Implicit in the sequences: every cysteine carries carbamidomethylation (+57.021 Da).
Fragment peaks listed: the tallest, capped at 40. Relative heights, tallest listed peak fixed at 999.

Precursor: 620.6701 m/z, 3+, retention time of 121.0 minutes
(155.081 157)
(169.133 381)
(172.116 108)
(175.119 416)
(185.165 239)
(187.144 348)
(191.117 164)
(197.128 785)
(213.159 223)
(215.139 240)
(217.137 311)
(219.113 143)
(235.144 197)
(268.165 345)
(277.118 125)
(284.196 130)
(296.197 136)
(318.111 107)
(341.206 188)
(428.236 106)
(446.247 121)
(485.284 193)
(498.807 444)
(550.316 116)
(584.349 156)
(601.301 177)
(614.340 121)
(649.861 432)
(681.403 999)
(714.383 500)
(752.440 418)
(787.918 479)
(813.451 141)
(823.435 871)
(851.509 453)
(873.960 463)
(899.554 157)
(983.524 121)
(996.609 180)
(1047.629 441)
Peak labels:
m/z 175.119: y1
m/z 446.247: y3
m/z 550.316: y10++
m/z 614.340: y11++
m/z 649.861: y12++
m/z 714.383: y13++
m/z 787.918: y14++
m/z 823.435: y15++
m/z 873.960: y16++
m/z 215.139: b2
m/z 428.236: y3-H2O
m/z 983.524: y9-NH3
m/z 197.128: b2-H2O
m/z 268.165: b3-H2O
m/z 187.144: a2
m/z 191.117: internal AF-CO
m/z 219.113: internal AF
m/z 277.118: internal FE
What it could be:
  ITAFEAQVAALLADRDR - high, 99%
Theoretical neutral mass: 1858.9901 Da
Precursor mass error: -0.9 ppm
Share of listed intensity explained: 50%
Backbone bonds with an ion: 9 of 16
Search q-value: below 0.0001
Species: Ruegeria pomeroyi
Precursor neutral mass: 1858.988 Da
Probably mixed in: VLALDAMVPVVAPVNPVR [z=3] - b2 213.159, b3 284.196, y4 485.284, y5 584.349, y6 681.403, y7 752.440, b8 813.451, y8 851.509, y10 1047.629

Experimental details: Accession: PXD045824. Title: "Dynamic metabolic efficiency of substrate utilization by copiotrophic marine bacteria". Organisms in this study: Alteromonas macleodii and Ruegeria pomeroyi DSS-3. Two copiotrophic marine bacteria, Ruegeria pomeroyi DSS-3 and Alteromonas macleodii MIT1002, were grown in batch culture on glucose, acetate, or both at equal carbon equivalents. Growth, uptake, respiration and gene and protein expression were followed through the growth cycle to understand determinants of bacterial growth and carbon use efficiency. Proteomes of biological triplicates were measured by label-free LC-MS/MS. Recorded for this sample: strain: DSS-3; material: cells; medium: acetate. Digested with trypsin. The instrument was Orbitrap Fusion.